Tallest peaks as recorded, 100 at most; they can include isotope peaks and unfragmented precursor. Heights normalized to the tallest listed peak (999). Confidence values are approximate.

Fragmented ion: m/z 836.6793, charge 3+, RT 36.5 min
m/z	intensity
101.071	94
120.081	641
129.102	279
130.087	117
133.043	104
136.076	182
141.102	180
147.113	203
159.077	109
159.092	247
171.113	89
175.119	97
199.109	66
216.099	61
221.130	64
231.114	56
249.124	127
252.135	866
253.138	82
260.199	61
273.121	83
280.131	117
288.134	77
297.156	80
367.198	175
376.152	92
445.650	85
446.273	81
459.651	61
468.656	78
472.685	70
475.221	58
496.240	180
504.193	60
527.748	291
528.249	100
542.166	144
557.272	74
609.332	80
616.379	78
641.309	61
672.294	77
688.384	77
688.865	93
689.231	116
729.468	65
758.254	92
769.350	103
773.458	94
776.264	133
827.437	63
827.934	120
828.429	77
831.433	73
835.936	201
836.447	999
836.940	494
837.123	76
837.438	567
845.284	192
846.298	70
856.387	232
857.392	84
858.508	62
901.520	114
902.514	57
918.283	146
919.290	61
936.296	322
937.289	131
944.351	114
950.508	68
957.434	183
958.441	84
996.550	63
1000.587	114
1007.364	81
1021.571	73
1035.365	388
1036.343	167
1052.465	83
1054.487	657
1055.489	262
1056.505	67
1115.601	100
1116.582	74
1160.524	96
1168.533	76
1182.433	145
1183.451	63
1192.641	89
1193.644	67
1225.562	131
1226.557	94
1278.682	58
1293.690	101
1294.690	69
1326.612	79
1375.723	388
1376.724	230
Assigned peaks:
- y1+, 147.113
- y3+, 367.198
- y4+, 496.240
- y5+, 609.332
- y6+, 769.350
- y7+, 856.387
- y8+, 957.434
- y9+, 1054.487
- y9++, 527.748
- y10+, 1168.533
- y11+, 1225.562
- y12+, 1326.612
- b4+, 542.166
- b5+, 689.231
- b6+, 776.264
- b7+, 936.296
- b7++, 468.656
- b8+, 1035.365
- b9+, 1182.433
- y1-H2O+, 129.102
- y1-NH3+, 130.087
- b6-H2O+, 758.254
- b7-H2O+, 918.283
- b7-H2O++, 459.651
- internal TG, 159.077
- internal PT-CO, 171.113
- internal PT, 199.109
- internal FT-CO, 221.130
- internal FT-H2O, 231.114
- internal FT, 249.124
- internal TGN, 273.121
- F immonium, 120.081
- C(cam) immonium, 133.043
- Y immonium, 136.076
- y9++ iso1, 528.249
- y7+ iso1, 857.392
- b7-H2O+ iso1, 919.290
- y8+ iso1, 958.441
- y9+ iso1, 1055.489
- y11+ iso1, 1226.557
Rank 1: (carb)-MDHDFSC(cam)VFTGNPTSC(cam)IEGYK (85%) or something else (15%)
Mods: carbamylation on the N-terminus, carbamidomethylation on C7 and carbamidomethylation on C16; Formula: C106H154N28O37S3; Theoretical neutral mass: 2507.0192 Da; Bonds covered: 16 of 20; Protein match: Uncharacterized protein (LOC102148236, A0A9L0RG39); Observed mass: 2507.016 Da

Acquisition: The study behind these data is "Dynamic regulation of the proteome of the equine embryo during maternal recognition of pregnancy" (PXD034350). The sample comes from Equus caballus. Sample details: material: embryo (conceptus). Proteolysis: trypsin. Mass spectrometer: Q Exactive HF. Fragmentation method: HCD.